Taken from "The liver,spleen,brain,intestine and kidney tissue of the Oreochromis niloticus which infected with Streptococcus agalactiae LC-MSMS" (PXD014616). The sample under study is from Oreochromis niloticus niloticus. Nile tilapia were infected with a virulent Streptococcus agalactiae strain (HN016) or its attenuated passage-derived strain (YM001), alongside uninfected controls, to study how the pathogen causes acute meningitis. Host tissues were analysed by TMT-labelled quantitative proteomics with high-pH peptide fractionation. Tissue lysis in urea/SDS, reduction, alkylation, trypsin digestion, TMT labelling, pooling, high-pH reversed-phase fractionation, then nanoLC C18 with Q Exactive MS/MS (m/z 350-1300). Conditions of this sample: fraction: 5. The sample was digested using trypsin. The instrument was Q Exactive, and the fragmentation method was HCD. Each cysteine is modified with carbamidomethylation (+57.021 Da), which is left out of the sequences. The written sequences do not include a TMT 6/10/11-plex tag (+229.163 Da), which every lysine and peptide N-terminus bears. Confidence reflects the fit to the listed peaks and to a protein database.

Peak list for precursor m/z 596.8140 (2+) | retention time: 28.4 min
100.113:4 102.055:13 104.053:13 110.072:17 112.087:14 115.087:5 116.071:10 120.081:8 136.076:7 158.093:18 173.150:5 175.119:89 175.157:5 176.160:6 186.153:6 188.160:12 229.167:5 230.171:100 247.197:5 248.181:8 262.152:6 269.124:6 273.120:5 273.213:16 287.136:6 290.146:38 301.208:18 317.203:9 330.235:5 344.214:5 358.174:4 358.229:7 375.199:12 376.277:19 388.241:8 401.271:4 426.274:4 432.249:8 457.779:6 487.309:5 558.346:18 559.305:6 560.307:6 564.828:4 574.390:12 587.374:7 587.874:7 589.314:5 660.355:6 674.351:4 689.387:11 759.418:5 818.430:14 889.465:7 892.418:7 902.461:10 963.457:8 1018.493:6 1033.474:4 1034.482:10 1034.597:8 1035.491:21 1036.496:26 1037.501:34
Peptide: ASVAMEAER (prob. 99%)
Modified residues: only the fixed ones
Share of listed intensity explained: 47%
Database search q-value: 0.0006
Order not shown by the fragments: none
Assignments: [(175.119, "y1"), (375.199, "y3"), (892.418, "y8"), (301.208, "b1"), (388.241, "b2"), (487.309, "b3"), (558.346, "b4"), (689.387, "b5"), (818.430, "b6"), (889.465, "b7"), (158.093, "y1-NH3"), (287.136, "y2-NH3"), (358.174, "y3-NH3"), (273.213, "a1"), (102.055, "imm. E"), (104.053, "imm. M"), (112.087, "imm. R-NH3"), (230.171, "intact tag")]